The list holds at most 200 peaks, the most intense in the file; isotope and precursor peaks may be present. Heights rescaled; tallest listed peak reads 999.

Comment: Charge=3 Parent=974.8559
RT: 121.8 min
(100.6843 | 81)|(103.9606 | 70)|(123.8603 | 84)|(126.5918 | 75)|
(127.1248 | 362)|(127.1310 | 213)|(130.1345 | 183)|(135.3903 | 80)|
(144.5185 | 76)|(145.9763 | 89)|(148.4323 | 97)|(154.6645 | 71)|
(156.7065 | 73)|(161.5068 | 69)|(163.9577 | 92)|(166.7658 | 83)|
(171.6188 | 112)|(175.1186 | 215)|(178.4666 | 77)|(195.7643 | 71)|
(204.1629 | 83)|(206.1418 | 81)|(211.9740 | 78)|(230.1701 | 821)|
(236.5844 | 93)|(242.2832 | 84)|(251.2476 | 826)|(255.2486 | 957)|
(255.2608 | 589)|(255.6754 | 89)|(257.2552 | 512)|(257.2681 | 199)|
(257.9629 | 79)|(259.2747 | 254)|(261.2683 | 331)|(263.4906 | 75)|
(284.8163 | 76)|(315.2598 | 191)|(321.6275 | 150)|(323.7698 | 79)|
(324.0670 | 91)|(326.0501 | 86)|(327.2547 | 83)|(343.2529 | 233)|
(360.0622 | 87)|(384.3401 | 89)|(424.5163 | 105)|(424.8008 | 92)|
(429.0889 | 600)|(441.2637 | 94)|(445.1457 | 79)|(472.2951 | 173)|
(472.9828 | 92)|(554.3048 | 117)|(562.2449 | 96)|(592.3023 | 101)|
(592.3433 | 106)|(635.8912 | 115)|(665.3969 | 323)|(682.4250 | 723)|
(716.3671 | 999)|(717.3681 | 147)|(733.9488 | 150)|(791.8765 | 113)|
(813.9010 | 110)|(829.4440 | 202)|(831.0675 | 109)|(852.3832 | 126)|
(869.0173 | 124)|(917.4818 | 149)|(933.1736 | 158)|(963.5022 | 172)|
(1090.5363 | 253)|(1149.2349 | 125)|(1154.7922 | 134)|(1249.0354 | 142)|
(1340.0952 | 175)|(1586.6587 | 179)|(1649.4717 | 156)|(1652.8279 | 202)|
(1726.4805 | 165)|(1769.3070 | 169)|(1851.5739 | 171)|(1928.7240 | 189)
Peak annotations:
| m/z | ion |
|---|---|
| 175.1186 | y1 |
| 682.4250 | y6 |
| 343.2529 | b1 |
| 472.2951 | b2 |
| 716.3671 | b4 |
| 829.4440 | b5 |
| 1090.5363 | b8 |
| 665.3969 | y6-NH3 |
| 315.2598 | a1 |
| 230.1701 | whole tag |
| 127.1248 | tag reporter |
| 127.1310 | tag reporter |
| 130.1345 | tag reporter |
| 717.3681 | b4 iso1 |
Possible peptides:
* (tmt)-LEEDISSSMTNSTATSK(tmt)PPVTLR, probability 90%
Theoretical neutral mass: 2921.5421 Da; Matched intensity: 31%; Backbone bonds with an ion: 7 of 22; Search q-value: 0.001; Order not fixed by the main ion series: E3-D4, M9-K17, P18-L22

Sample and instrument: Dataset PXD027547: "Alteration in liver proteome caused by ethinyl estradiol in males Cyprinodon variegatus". Sample species: Cyprinodon variegatus. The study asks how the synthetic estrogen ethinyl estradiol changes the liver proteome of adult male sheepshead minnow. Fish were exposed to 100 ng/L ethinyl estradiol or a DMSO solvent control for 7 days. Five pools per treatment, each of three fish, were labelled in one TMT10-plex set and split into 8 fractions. Sample conditions: run type: fraction series; material: liver; sex: male; TMT mix: 5 ethinyl estradiol 100 ng/L pools and 5 solvent control (DMSO) pools; time: 7 days exposure. The digest was prepared with trypsin. Instrument = LTQ Orbitrap Elite.